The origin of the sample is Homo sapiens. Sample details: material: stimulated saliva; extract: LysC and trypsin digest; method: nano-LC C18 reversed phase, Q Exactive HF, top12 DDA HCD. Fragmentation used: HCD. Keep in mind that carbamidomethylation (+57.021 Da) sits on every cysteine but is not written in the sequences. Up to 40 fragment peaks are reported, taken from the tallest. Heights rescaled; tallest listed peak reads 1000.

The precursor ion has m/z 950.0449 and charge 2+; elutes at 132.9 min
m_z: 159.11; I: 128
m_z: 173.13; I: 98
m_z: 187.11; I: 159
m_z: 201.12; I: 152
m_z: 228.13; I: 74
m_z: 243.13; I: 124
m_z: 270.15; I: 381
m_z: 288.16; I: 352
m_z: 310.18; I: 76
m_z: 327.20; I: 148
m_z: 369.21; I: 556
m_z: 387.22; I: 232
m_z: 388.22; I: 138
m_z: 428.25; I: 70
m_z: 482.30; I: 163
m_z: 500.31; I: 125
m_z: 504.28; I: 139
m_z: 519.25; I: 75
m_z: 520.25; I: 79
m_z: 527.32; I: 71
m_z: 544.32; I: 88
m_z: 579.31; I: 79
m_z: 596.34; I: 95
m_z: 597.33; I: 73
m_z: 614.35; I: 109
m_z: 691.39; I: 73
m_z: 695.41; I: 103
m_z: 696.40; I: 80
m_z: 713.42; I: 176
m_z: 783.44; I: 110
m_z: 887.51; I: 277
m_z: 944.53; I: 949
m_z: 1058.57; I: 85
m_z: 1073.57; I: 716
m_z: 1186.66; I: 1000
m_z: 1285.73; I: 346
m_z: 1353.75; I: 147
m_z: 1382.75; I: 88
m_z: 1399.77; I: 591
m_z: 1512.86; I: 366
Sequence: SVTVLNVIEGPVFRPGSK
Conf.: firm
Molecular formula: C86H143N23O25 | Precursor mass error: +6.7 ppm | Share of listed intensity explained: 90% | From protein: Desmoglein-1 (DSG1, Q02413) | Precursor neutral mass: 1898.075 Da
Assignments: 1186.66 = y11+, 944.53 = y9+, 1073.57 = y10+, 1399.77 = y13+, 369.21 = b4-H2O+, 270.15 = b3-H2O+, 1512.86 = y14+, 288.16 = b3+, 1285.73 = y12+, 887.51 = y8+, 387.22 = b4+, 713.42 = b7+, 482.30 = b5-H2O+, 187.11 = b2+, 201.12 = int. VT, 327.20 = int. VLN, 388.22 = y4+, 159.11 = a2+, 500.31 = b5+, 243.13 = int. IE, 614.35 = b6+, 695.41 = b7-H2O+, 173.13 = int. VT-CO, 596.34 = b6-H2O+, 1382.75 = y13-NH3+, 544.32 = y5+, 696.40 = b7-NH3+, 228.13 = int. LN, 597.33 = b6-NH3+, 691.39 = y6+, 428.25 = int. TVLN